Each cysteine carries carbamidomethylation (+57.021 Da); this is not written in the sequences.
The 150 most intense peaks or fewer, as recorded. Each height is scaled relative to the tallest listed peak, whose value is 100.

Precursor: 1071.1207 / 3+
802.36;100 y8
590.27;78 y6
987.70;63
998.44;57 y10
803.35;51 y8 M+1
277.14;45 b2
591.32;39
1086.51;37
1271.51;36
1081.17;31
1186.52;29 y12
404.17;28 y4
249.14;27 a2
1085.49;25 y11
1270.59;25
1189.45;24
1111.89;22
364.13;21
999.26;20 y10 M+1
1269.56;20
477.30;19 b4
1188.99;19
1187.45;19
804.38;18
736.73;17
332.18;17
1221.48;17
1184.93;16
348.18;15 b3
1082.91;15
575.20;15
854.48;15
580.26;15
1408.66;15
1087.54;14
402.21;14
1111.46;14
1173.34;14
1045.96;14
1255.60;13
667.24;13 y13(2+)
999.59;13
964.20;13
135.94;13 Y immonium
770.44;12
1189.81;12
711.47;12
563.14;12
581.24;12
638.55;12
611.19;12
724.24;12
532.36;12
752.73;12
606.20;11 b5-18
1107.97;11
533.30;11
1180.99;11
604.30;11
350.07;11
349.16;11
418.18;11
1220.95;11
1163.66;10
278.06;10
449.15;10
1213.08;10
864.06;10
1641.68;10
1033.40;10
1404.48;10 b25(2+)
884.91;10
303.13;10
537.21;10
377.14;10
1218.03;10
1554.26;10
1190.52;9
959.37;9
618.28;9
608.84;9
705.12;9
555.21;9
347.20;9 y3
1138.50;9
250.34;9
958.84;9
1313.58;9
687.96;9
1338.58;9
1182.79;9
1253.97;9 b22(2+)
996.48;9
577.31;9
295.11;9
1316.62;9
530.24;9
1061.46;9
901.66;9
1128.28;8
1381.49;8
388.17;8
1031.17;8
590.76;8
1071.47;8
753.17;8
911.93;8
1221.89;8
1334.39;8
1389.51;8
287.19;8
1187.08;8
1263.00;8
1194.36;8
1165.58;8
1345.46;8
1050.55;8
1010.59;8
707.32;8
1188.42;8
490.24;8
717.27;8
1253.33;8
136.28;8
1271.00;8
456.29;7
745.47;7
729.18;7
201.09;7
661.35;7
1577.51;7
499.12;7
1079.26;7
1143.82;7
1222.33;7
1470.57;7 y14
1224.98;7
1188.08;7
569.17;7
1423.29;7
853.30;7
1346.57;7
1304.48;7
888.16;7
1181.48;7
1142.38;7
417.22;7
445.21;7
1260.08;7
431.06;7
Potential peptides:
1. IYAEM(ox)VGYGMTCDAYHM(ox)TSPVPDGEGATR: toss-up, 40%
2. IYAEMVGYGM(ox)TCDAYHM(ox)TSPVPDGEGATR: long shot, 35%
3. IYAEM(ox)VGYGM(ox)TCDAYHMTSPVPDGEGATR: long shot, 20%
The doubt is over which residue is modified.
From protein: 3-oxoacyl-[acyl-carrier-protein] synthase 2 (Tery_0451, Q119B4); Protein positions: 257-285; Observed mass: 3210.340 Da

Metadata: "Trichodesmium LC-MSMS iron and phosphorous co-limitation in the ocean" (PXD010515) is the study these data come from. The origin of the sample is Trichodesmium erythraeum IMS101. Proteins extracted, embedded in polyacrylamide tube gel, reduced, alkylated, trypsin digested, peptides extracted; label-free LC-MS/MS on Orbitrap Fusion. Sample conditions: strain: IMS101. Proteins were cut into peptides with trypsin. The mass spectrometer was Orbitrap Fusion. MS2 resolution: low (0.5 m/z tolerance).